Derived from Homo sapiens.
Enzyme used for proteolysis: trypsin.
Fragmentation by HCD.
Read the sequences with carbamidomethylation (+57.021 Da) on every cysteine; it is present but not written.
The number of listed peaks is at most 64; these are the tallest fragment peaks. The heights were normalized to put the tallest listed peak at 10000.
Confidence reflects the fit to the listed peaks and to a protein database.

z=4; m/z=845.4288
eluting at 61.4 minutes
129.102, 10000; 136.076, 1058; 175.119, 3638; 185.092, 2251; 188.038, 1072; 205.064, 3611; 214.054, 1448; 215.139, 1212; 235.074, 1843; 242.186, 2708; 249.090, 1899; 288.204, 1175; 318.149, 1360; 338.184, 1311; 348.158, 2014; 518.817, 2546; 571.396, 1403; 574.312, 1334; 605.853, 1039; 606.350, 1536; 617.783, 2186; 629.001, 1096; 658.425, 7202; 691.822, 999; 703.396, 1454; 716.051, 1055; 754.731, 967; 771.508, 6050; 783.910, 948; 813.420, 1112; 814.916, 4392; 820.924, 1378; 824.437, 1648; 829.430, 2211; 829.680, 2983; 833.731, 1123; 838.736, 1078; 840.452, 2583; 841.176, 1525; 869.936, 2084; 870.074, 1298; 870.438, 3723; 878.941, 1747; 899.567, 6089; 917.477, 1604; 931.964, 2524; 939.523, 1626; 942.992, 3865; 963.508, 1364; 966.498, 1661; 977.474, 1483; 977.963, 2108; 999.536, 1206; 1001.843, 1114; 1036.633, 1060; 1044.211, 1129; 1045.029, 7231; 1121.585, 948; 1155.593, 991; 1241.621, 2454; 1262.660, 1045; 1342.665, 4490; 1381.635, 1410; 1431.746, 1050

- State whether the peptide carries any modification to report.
  Yes. Modification(s): oxidation on M2.

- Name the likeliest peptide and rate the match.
  TM[Oxidation]KDKQELEDFIKQSSEDSSHQISALVLR, probability 99%

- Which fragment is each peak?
  y(1) (175.119), b(2)-CH4SO (185.092), int. IK (242.186), b(2) (249.090), y(2) (288.204), y(9)^2 (518.817), y(5) (571.396), y(11)^2 (605.853), y(11)^2+i (606.350), b(10)^2 (617.783), y(17)^3 (629.001), y(6) (658.425), y(7) (771.508), y(15)^2 (814.916), p-CH4SO^4 (829.430), p-CH4SO^4+i (829.680), p-NH3^4 (841.176), y(16)-H2O^2 (869.936), b(22)^3 (870.074), y(16)-NH3^2 (870.438), y(16)^2 (878.941), y(8) (899.567), y(17)^2 (942.992), y(18)^2 (999.536), y(9) (1036.633), y(27)^3 (1044.211), y(20)-H2O^2 (1121.585), b(11) (1381.635)